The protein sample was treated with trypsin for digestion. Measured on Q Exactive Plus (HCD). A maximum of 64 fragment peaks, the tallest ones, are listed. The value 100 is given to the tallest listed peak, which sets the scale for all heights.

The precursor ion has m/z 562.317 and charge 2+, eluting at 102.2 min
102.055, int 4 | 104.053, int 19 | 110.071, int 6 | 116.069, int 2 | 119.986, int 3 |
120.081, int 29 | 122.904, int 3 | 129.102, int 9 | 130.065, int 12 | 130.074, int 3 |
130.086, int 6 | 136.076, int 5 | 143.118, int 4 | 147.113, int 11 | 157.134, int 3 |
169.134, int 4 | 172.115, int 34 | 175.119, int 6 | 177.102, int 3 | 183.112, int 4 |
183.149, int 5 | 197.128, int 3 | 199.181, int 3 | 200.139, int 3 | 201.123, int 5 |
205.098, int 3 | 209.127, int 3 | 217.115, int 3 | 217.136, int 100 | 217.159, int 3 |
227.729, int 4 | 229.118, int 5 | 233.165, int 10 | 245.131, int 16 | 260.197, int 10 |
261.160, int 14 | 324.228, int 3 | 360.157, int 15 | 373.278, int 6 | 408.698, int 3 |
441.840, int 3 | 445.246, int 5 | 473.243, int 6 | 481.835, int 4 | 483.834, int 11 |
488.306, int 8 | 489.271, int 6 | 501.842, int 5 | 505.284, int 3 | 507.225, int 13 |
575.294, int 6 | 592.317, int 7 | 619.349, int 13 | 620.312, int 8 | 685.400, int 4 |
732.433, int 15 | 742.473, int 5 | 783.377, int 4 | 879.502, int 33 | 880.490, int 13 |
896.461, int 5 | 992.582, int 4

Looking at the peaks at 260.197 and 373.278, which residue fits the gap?
The peaks are 113.081 apart, matching leucine or isoleucine (L/I) with residue mass 113.084.

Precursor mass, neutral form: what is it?
A neutral mass of 1122.619 Da follows from (m/z − 1.00728) × 2.

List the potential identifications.
MIFLMDLLK
Assignment confidence: 0.99

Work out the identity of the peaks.
imm(M) at 104.053, imm(F) at 120.081, y1-H2O at 129.102, y1-NH3 at 130.086, y1 at 147.113, internal DL-CO at 201.123, a2 at 217.136, internal DL at 229.118, internal IF-CO at 233.165, b2 at 245.131, y2 at 260.197, internal IF at 261.160, internal LMD at 360.157, y3 at 373.278, internal LMDL at 473.243, y4 at 488.306, b4 at 505.284, internal FLMD at 507.225, y5 at 619.349, y6 at 732.433, y7 at 879.502, y8 at 992.582

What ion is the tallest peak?
What appears at m/z 217.136 is a2, namely the first 2 residues (MI), charge 1+, minus CO.

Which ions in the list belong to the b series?
b2 and b4.

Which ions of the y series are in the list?
y1, y2, y3, y4, y5, y6, y7 and y8.

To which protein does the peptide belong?
DNA excision repair protein ERCC-6-like (ERCC6L, Q2NKX8), residues 462 to 470.